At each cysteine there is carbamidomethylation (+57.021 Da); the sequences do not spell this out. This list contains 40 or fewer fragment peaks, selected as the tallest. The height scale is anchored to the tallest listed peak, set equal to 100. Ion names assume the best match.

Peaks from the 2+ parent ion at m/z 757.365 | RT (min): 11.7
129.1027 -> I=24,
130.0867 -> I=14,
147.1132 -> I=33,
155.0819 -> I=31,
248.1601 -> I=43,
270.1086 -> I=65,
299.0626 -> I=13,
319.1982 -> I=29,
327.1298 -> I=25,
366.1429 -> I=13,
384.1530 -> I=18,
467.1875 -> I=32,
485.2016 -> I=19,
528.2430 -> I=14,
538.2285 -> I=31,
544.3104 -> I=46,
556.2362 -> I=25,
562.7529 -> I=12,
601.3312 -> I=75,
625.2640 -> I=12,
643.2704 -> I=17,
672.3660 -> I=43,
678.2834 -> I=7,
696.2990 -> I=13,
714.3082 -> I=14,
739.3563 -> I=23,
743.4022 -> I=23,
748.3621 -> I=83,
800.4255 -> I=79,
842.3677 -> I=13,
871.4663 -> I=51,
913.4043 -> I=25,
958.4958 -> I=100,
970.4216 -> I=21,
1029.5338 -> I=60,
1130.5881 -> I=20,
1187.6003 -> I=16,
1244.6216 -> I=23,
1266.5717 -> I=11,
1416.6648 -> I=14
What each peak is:
129.10,y1-18
130.09,y1-17
147.11,y1
155.08,b2
248.16,y2
270.11,b3
319.20,y3
327.13,b4
366.14,b5-18
384.15,b5
467.19,b6-18
485.20,b6
528.24,a7
538.23,b7-18
544.31,y6
556.24,b7
601.33,y7
625.26,b8-18
643.27,b8
672.37,y8
696.30,b9-18
714.31,b9
743.40,y9
748.36,p-18^2+
800.43,y10
842.37,b11
871.47,y11
913.40,b12
958.50,y12
970.42,b13
1029.53,y13
1130.59,y14
1187.60,y15
1244.62,y16
1266.57,b17
1416.66,y18
First choice: PGDGGTASAGAAGPGAATK
Estimated confidence: 0.99
Next best: none close
Modifications: none
Formula: C61H100N20O25
Theoretical neutral mass: 1512.7168 Da
Backbone bonds with an ion: 16 of 18
Observed mass: 1512.715 Da
Stretches of unproven order: P14-A16

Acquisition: Sample from Homo sapiens. Sample conditions: run type: fraction series; strain: Hep3B; material: cells; health: hepatocellular carcinoma; method: Q Exactive, data-dependent LC-MS/MS; fraction: fraction 18. Fragmentation mode: HCD.